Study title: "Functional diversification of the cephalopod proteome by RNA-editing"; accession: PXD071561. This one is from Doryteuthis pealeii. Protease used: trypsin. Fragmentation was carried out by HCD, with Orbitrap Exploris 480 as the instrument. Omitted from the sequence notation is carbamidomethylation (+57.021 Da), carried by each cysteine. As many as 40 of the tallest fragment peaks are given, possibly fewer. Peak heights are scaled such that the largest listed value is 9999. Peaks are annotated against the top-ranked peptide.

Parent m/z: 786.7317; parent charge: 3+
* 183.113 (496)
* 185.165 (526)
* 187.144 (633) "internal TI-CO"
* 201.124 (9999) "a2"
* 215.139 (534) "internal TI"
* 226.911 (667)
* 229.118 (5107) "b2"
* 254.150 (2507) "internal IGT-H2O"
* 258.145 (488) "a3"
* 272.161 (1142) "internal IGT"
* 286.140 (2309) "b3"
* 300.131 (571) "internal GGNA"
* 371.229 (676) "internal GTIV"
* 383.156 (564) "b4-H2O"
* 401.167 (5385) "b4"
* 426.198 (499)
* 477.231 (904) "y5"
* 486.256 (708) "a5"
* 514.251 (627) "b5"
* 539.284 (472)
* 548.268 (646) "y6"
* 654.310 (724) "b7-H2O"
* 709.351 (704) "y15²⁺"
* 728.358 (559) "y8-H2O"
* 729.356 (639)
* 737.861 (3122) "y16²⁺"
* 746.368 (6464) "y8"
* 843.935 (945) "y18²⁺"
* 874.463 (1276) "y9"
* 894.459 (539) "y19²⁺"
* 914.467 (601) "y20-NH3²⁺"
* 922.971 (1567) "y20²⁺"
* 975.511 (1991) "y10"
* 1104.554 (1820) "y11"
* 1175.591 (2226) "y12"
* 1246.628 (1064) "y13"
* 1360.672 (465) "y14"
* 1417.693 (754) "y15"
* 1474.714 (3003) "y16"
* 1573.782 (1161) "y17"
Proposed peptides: {"DLGDIGTIVGGNAAETKPTAGSGEK": "high, 99%"}
Mods: none | Error: +0.9 ppm | Bond coverage: 18 of 24 | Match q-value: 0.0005 | Protein match: Kinesin heavy chain (P21613) | Protein positions: 555-579 | Neutral mass: 2357.173 Da